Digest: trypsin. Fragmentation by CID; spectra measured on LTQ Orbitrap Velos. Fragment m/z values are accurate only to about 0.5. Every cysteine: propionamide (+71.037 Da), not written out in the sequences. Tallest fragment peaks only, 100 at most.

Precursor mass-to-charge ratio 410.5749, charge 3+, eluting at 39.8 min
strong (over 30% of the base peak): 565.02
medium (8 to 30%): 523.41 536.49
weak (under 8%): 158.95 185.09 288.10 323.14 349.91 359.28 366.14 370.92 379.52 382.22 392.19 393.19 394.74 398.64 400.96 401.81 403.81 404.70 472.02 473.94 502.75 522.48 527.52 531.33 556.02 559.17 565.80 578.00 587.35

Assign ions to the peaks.
587.35 is y5, 536.49 is y9²⁺, 565.02 is y10²⁺, 404.70 is prec-H2O³⁺

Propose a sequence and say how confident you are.
TGENLKDILVK - 99%

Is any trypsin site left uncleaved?
No cut occurred after K6, so the count is 1.